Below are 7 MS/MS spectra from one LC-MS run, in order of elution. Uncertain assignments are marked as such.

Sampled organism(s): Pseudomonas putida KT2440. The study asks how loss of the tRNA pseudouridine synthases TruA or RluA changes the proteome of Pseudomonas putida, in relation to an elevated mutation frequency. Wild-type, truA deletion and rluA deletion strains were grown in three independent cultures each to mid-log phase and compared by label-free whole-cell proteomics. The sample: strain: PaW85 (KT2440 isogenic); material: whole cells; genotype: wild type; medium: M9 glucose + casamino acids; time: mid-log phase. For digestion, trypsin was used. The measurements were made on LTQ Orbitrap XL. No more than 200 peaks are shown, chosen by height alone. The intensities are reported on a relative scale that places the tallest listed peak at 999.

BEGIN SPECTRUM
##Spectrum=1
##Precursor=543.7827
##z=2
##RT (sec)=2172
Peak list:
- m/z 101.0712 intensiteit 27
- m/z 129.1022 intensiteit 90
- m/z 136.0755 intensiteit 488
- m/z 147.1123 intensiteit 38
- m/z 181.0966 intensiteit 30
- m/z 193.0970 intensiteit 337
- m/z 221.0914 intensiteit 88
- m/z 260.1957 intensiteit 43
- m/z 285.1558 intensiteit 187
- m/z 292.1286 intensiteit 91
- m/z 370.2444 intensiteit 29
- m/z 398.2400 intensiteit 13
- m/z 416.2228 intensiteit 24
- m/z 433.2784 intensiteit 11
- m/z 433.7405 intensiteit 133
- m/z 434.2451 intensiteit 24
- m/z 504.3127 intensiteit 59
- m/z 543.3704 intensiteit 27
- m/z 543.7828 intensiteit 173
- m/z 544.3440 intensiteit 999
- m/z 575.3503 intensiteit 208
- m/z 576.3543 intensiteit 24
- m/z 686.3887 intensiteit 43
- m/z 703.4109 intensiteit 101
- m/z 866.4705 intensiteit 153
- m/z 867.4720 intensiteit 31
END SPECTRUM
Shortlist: {"GYYQAAASKK": 0.99}
Mass error: +0.3 ppm
Explained intensity: 61%
Ions assigned:
101.07,imm(Q)
129.10,y(1)-18
136.08,imm(Y)
147.11,y(1)
193.10,a(2)
221.09,b(2)
292.13,int(YQ)
433.28,y(4)
433.74,y(8)^2+
434.25,y(8)^2+ 13C
504.31,y(5)
543.78,precursor^2+
575.35,y(6)
576.35,y(6) 13C
686.39,y(7)-17
703.41,y(7)
866.47,y(8)
867.47,y(8) 13C

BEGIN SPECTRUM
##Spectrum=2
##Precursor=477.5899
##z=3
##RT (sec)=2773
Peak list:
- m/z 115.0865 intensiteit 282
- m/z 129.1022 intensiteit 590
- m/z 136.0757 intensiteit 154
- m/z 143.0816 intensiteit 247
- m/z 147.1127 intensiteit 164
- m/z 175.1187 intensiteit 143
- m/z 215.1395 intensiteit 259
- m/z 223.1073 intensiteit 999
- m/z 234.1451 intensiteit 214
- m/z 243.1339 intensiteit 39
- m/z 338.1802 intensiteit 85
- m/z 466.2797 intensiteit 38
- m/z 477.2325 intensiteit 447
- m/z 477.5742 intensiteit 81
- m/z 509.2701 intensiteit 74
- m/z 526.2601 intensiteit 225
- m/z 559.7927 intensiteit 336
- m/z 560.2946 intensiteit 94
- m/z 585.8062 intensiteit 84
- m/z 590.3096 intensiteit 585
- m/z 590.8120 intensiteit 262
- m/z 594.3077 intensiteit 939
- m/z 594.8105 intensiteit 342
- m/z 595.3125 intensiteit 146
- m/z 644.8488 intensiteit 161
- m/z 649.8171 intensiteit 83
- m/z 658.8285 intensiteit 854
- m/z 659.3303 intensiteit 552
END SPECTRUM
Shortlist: no peptide assigned

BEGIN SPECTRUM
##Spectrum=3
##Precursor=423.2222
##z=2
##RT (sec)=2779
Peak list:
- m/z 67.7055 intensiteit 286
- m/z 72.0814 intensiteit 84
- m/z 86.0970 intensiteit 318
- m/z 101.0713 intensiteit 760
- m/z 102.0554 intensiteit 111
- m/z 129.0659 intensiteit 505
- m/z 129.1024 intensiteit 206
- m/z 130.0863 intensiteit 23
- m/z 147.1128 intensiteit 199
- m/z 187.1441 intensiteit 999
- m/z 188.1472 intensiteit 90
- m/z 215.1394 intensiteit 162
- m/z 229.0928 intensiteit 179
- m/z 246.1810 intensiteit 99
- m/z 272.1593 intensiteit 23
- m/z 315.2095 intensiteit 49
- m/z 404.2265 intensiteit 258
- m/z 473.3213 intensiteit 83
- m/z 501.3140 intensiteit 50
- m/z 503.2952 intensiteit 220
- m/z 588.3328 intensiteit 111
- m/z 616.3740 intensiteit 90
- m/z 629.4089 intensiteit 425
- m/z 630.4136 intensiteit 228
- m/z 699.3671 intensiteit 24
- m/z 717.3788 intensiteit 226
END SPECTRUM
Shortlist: {"GAENDLVK": 0.85, "something else": 0.15}
Mass error: +0.9 ppm
Explained intensity: 46%
Ions assigned:
72.08,imm(V)
86.10,imm(L/I)
101.07,a(2)
102.06,imm(E)
129.07,b(2)
129.10,y(1)-18
130.09,y(1)-17
147.11,y(1)
246.18,y(2)
588.33,y(5)
699.37,y(6)-18
717.38,y(6)

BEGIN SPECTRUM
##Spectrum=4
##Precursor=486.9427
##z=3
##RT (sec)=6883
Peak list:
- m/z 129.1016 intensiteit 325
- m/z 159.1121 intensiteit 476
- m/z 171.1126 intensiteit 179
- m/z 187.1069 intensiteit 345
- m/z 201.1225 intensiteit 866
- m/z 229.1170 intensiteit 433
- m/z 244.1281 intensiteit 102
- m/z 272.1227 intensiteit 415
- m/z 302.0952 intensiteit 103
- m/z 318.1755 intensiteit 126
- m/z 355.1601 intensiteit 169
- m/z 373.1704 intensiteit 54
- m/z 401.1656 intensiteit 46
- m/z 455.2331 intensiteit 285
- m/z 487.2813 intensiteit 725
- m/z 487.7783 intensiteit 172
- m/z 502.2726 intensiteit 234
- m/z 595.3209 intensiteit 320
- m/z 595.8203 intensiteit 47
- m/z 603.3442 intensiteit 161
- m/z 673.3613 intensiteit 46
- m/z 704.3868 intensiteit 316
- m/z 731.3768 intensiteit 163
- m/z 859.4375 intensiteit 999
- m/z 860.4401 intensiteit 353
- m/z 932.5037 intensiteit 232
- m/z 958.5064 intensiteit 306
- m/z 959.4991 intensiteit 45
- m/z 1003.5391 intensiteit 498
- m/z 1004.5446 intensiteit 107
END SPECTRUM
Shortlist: {"LGVSVADLTAEQKK": 0.99}
Mass error: -1.8 ppm
Explained intensity: 30%
Ions assigned:
129.10,y(1)-18
171.11,b(2)
244.13,int(GVS)
373.17,int(SVAD)
502.27,y(9)^2+
595.32,y(11)^2+
595.82,y(11)^2+ 13C
603.34,y(5)
673.36,y(13)^2+
704.39,y(6)
932.50,y(8)
1003.54,y(9)
1004.54,y(9) 13C
Looks chimeric with: VEGDVVGAYLHGNK, 3+, precursor 486.58. Ions: b(2) 229.12, y(3) 318.18, b(4) 401.17, y(4) 455.23, y(6) 731.38, y(8) 859.44, y(9) 958.51

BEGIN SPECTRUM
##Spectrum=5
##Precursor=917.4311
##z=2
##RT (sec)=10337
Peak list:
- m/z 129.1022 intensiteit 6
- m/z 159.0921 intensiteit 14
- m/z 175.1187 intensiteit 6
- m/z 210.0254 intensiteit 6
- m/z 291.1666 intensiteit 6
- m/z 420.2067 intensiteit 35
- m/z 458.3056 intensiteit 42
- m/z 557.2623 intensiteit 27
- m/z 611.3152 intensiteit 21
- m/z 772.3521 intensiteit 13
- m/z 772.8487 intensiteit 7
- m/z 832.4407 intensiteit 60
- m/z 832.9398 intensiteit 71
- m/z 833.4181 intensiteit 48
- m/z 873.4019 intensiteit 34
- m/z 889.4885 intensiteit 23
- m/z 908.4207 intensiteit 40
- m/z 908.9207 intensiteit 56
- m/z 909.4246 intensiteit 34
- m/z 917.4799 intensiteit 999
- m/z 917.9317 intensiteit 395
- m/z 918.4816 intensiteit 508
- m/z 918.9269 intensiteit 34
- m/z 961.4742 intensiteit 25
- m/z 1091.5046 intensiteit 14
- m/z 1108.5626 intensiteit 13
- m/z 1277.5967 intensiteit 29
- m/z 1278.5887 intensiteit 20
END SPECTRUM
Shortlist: {"RPELDFDAFWHEGSK": 0.90}
Mass error: -0.3 ppm
Explained intensity: 13%
Ions assigned:
129.10,y(1)-18
159.09,imm(W)
291.17,y(3)
420.21,y(4)
557.26,y(5)
611.32,b(5)
772.35,b(12)^2+
772.85,b(12)^2+ 13C
873.40,b(7)
908.42,precursor-18^2+
908.92,precursor-17^2+
909.42,precursor-17^2+ 13C
1091.50,b(9)
1277.60,b(10)

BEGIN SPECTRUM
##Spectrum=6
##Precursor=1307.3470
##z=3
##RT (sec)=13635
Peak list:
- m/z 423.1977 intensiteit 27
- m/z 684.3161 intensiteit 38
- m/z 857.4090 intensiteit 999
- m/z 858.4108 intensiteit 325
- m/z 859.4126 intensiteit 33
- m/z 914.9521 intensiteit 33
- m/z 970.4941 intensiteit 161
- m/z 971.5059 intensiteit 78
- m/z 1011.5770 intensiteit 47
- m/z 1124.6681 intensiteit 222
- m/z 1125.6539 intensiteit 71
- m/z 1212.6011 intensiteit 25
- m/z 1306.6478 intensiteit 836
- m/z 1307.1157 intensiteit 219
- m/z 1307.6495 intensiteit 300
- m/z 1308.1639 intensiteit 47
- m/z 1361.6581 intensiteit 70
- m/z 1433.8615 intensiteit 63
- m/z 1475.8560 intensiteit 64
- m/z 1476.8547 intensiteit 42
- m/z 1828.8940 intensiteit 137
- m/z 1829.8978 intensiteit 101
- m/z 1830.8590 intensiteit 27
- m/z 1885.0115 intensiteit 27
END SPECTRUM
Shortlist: no confident match

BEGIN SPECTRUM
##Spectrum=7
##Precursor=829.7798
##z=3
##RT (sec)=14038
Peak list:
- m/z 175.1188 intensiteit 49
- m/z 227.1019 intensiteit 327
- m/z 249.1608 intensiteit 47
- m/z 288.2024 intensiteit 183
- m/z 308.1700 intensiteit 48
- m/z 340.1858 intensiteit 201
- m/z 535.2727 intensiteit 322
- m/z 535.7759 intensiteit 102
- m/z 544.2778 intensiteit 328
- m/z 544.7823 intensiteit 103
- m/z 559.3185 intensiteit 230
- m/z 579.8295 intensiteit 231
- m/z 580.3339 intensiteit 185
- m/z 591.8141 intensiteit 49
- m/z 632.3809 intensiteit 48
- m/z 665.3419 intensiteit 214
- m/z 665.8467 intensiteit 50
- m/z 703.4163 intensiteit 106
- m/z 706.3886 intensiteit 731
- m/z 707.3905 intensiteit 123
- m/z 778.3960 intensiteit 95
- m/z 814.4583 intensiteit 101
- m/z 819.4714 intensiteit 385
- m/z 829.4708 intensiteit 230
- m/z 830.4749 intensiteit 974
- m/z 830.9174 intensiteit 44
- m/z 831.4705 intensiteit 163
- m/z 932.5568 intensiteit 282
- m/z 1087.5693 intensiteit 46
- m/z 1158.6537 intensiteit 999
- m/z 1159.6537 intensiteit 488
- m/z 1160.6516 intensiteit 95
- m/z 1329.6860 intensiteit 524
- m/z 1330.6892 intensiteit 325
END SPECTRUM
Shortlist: {"AELHLHLEGSLEPELLFALAER": 0.90}
Mass error: +0.3 ppm
Explained intensity: 78%
Ions assigned:
175.12,y(1)
227.10,int(EP)
340.19,int(LEP)
535.27,b(10)-18^2+
535.78,b(10)-18^2+ 13C
544.28,b(10)^2+
544.78,b(10)^2+ 13C
559.32,y(5)
579.83,y(10)^2+
580.33,y(10)^2+ 13C
591.81,b(11)-18^2+
665.34,b(12)^2+
665.85,b(12)^2+ 13C
706.39,y(6)
707.39,y(6) 13C
778.40,b(14)^2+
814.46,b(7)
819.47,y(7)
932.56,y(8)
1158.65,y(10)
1159.65,y(10) 13C
1160.65,y(10) 13C2
1329.69,b(12)
1330.69,b(12) 13C
Looks chimeric with: VAHAGGPLGAYSEVHTLPEANLVKLPDTISFEQAAAVMLK, 5+, precursor 829.84. Ions: b(3) 308.17, y(6) 632.38, y(7) 703.42, y(8) 831.47